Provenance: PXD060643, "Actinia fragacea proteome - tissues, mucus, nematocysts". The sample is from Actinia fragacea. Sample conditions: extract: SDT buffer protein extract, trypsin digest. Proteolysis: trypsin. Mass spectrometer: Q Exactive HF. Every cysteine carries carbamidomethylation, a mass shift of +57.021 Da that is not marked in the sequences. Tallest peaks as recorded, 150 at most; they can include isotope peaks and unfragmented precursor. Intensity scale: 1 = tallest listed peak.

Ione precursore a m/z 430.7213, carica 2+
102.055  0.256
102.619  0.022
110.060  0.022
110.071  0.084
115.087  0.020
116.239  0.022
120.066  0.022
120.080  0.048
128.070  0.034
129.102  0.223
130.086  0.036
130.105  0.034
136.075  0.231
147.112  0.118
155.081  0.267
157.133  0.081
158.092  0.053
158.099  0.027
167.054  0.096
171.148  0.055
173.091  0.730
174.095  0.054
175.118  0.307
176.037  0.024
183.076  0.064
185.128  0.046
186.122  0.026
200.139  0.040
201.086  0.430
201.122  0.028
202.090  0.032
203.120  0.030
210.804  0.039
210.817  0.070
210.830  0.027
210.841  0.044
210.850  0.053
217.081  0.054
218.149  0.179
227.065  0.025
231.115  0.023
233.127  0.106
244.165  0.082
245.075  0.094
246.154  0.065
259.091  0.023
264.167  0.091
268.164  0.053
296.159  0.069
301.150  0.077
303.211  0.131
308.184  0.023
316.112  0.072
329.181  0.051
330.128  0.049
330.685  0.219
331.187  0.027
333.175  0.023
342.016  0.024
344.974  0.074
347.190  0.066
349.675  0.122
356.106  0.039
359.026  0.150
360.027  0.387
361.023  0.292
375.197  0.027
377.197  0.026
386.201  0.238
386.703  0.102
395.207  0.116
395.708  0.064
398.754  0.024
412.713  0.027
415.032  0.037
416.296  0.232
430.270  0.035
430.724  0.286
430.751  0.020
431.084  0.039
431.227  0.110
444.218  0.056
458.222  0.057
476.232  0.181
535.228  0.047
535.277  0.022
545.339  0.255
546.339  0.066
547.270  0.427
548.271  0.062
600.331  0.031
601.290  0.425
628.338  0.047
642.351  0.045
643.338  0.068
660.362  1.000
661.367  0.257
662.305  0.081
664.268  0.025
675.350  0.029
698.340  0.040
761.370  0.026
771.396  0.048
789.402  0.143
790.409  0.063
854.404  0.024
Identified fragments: 147.112 [y1 +K]; 218.149 [y2 +A]; 347.190 [y3 +E]; 476.232 [y4 +E]; 547.270 [y5 +A]; 201.086 [b2 +EA]; 129.102 [y1-18]; 130.086 [y1-17]; 200.139 [y2-18]; 201.122 [y2-17]; 329.181 [y3-18]; 458.222 [y4-18]; 183.076 [b2-18]; 296.159 [b3-18]; 102.055 [a1]; 173.091 [a2]; 330.128 [AEE internal]; 130.105 [y1-18+i]; 174.095 [a2+i]; 202.090 [b2+i]; 548.271 [y5+i]
Ranked matches:
- EALAEEAK | 0.99
Elemental formula: C36H61N9O15
Error: -0.8 ppm
Bond coverage: 6 of 7
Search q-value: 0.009
Neutral mass: 859.428 Da